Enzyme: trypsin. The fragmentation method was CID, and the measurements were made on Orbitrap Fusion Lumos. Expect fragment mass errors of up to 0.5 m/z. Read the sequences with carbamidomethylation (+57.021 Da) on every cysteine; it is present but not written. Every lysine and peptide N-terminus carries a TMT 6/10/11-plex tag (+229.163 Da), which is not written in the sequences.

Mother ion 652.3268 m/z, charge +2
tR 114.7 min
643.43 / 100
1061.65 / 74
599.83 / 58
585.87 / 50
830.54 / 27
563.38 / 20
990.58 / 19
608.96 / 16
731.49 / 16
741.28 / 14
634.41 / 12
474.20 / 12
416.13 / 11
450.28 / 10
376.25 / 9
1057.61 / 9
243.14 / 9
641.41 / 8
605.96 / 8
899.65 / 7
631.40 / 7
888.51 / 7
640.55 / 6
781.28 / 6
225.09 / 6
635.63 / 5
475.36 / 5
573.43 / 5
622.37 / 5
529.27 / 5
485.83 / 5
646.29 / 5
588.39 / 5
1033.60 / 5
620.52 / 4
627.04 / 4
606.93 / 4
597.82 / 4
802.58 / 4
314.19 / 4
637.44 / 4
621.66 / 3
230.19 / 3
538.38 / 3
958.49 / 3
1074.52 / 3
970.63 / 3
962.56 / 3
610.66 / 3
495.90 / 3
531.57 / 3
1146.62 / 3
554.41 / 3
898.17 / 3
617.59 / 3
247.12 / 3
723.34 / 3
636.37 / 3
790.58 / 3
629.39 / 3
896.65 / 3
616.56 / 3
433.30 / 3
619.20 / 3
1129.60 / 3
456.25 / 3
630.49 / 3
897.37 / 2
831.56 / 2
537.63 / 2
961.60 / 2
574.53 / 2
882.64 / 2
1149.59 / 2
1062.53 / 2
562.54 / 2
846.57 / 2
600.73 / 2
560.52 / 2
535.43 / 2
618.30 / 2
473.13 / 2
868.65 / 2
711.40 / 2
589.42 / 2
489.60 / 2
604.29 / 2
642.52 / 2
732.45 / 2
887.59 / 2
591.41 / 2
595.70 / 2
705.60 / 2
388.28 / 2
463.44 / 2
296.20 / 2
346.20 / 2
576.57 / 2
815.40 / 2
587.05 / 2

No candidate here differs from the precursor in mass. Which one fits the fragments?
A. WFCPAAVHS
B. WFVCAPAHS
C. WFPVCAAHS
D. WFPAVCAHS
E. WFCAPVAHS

The answer is D. The b and y ions that match come to 9 for A, 10 for B, 9 for C, 13 for D and 10 for E.

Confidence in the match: 0.99
Peak identities: y_2 = 243.14; y_3 = 314.19; y_4 = 474.20; y_7 = 741.28; y_8 = 888.51; b_1 = 416.13; b_2 = 563.38; b_4 = 731.49; b_5 = 830.54; b_6 = 990.58; b_7 = 1061.65; b_8^2 = 599.83; y_3-H2O = 296.20; y_4-H2O = 456.25; y_7-H2O = 723.34; a_1 = 388.28; a_2 = 535.43; a_5 = 802.58; parent-H2O^2 = 643.43; b_4 isotope = 732.45; b_5 isotope = 831.56; b_7 isotope = 1062.53